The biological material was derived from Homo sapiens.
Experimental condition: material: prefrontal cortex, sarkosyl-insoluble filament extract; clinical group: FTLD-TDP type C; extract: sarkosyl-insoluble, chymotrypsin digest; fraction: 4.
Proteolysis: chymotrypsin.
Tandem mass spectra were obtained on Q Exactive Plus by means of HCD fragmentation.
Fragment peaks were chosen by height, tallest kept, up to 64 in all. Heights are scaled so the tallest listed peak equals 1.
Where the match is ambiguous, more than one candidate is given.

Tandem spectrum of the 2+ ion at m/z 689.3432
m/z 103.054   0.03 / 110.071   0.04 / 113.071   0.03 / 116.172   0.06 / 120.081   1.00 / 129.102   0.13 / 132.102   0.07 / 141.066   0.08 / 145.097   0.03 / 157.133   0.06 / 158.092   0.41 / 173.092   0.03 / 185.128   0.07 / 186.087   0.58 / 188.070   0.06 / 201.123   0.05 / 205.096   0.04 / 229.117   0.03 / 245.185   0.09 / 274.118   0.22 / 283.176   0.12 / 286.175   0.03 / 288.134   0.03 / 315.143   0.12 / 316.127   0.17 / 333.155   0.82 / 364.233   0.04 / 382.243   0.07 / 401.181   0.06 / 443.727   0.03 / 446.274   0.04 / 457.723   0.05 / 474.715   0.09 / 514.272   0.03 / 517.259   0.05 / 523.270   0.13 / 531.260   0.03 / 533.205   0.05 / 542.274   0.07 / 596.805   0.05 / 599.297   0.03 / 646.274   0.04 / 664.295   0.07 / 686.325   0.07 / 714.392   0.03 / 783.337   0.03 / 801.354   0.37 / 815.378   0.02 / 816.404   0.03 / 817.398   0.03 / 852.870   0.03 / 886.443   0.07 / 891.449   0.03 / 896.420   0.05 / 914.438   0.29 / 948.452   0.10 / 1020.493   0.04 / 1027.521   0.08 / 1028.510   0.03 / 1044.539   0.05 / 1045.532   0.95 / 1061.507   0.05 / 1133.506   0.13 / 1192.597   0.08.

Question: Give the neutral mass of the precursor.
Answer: M = (m/z − 1.00728) × 2 = 1376.672 Da.

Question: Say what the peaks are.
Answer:
y1 +L 132.102
y2 +L 245.185
y6 664.295
y10 1045.532
y10^2 523.270
y11 +F 1192.597
y11^2 596.805
b2 +NA 186.087
b3 +F 333.155
b7 714.392
b11 1133.506
y10-H2O 1027.521
y10-NH3 1028.510
b3-H2O 315.143
b3-NH3 316.127
a2 158.092
int(N(deam)L-CO) 201.123
int(N(deam)L) 229.117
int(PGK) 283.176
int(PGKV) 382.243
int(PGKVC(cam)) 542.274
int(PGKVC(cam)G) 599.297
immonium F 120.081

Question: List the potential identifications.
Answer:
#1 NAFPGKVC(cam)GSN(deam)LL [0.95]